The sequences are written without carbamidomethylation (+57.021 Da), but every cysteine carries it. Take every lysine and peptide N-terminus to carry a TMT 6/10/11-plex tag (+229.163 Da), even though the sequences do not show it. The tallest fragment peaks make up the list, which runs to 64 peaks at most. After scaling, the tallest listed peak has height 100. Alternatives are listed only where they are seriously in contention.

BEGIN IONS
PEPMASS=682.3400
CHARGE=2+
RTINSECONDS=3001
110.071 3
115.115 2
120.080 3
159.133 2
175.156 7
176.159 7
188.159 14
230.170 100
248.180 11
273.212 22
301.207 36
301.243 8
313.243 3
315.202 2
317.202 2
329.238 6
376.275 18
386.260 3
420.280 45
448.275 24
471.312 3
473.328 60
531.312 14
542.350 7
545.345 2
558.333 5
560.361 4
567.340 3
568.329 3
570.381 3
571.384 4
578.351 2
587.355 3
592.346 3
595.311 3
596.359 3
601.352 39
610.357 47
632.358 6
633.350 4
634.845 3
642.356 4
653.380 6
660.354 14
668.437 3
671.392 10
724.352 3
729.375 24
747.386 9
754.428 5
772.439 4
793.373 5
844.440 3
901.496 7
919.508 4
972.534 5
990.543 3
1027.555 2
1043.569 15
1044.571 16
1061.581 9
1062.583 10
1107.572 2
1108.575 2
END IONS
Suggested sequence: AFM(ox)ES(ph)PK
Match probability: 0.99
Error: -0.4 ppm
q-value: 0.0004
Protein match: Proliferation marker protein Ki-67 (MKI67, P46013)
Position in protein: 1675-1681
Neutral mass: 1362.665 Da
Ion assignments: F immonium 120.080, whole tag 230.170, a1 273.212, b1 301.207, y1 376.275, a2 420.280, b2 448.275, y2 473.328, b3-CH4SO 531.312, y3-H3PO4 542.350, b3 595.311, parent-H3PO4²⁺ 633.350, b4-CH4SO 660.354, y4-H3PO4 671.392, b4 724.352, b5-H3PO4 793.373

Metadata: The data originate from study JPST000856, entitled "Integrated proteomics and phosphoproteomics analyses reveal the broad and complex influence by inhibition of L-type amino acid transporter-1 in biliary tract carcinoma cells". Sample origin: Homo sapiens. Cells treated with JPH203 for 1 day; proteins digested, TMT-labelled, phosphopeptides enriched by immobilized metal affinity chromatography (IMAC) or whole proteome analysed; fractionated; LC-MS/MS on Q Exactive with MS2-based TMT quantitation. Sample conditions: strain: KKU-213; material: biliary tract cancer cells; extract: IMAC phosphopeptide enrichment. The digestion used trypsin. Source instrument: Q Exactive.